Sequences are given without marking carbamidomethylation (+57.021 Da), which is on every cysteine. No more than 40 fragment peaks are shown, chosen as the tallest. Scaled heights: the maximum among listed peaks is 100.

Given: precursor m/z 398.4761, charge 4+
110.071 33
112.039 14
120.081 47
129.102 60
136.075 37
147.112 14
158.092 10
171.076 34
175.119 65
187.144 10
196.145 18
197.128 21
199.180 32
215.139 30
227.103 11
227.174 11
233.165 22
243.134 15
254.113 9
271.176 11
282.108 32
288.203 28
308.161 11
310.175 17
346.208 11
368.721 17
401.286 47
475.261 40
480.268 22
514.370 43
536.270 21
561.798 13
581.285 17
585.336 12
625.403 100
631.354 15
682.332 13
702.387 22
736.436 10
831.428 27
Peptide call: LIELYKEAGVGKDR (almost certain)
Chemical formula: C71H119N19O22
Share of listed intensity explained: 29%
Backbone bonds with an ion: 8 of 13
Protein's organism: Mus musculus
Precursor neutral mass: 1589.875 Da
What each peak is:
- imm(Y), 136.075
- y1-NH3, 158.092
- y1, 175.119
- a2, 199.180
- b2, 227.174
- y4, 475.261
- y9²⁺, 480.268
- y10²⁺, 561.798
- y6, 631.354
- y7, 702.387
- y8, 831.428

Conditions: The sample comes from Mus musculus. Digest: trypsin. Measured on Orbitrap Exploris 480 (HCD).